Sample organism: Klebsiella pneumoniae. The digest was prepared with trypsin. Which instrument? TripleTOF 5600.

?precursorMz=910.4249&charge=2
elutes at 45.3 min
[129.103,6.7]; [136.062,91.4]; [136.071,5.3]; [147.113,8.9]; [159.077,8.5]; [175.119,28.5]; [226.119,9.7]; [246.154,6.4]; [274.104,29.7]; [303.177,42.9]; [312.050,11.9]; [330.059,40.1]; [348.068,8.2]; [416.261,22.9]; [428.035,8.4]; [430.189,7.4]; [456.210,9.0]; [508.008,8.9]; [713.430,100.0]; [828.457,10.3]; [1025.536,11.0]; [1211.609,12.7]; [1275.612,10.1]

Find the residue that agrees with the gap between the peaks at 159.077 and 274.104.
Observed 115.027, residue mass 115.027, matched to aspartate (D).

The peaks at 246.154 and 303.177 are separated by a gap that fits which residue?
With a residue mass of 57.021, glycine (G) matches the gap of 57.023.

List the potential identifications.
SADASLADM[+15.9949]NDPSLIGAR (prob. 99%)

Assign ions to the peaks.
m/z 175.119: y1
m/z 246.154: y2
m/z 303.177: y3
m/z 416.261: y4
m/z 713.430: y7
m/z 828.457: y8
m/z 159.077: b2
m/z 274.104: b3
m/z 1025.536: y10-CH4SO
m/z 1211.609: y12-CH4SO

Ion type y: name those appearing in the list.
y1, y2, y3, y4, y7 and y8.

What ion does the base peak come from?
The ion y7 gives the peak at m/z 713.430; it corresponds to the last 7 residues (PSLIGAR), charge 1+.